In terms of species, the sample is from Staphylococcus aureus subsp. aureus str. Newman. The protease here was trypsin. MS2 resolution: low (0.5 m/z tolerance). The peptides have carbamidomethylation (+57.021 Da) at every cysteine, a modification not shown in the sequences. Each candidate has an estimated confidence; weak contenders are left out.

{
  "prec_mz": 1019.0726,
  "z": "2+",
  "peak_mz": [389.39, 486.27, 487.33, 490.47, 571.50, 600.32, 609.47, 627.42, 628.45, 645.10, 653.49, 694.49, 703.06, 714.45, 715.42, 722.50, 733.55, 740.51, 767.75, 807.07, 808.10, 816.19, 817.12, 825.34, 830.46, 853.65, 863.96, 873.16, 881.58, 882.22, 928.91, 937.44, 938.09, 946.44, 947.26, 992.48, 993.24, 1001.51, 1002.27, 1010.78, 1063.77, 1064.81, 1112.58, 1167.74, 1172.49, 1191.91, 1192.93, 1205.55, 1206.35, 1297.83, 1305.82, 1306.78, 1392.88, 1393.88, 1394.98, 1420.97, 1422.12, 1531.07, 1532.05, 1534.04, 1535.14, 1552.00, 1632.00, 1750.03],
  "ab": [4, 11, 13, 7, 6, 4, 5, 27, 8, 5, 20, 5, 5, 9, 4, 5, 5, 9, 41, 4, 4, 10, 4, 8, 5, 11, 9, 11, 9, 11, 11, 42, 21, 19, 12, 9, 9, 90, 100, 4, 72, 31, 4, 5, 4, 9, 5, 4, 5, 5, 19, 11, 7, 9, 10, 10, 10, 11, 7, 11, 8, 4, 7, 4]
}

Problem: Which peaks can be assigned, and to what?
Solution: 486.27 -> b4-H2O | 487.33 -> b4-NH3 | 490.47 -> y4 | 600.32 -> b5-NH3 | 609.47 -> y5-H2O | 627.42 -> y5 | 628.45 -> y5 13C | 653.49 -> y11^2+ | 714.45 -> b6-H2O | 722.50 -> y6-H2O | 740.51 -> y6 | 767.75 -> y13^2+ | 816.19 -> y14-H2O^2+ or b14-H2O^2+ | 853.65 -> y7 | 881.58 -> y15^2+ or b15^2+ | 1063.77 -> y9 | 1064.81 -> y9 13C | 1167.74 -> b10-NH3 | 1191.91 -> y10 | 1192.93 -> y10 13C | 1297.83 -> b11 | 1305.82 -> y11 | 1306.78 -> y11 13C | 1392.88 -> b12-H2O | 1393.88 -> b12-NH3 | 1420.97 -> y12 | 1422.12 -> y12 13C | 1534.04 -> y13 | 1535.14 -> y13 13C

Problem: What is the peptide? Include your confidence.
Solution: QFLDIDNKPILIHTIEK
Confidence in the match: probable
Not ruled out: QFLDLDNKPILIHTLEK (unlikely)
These differ only by I and L, which have the same mass.

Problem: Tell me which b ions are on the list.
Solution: b11.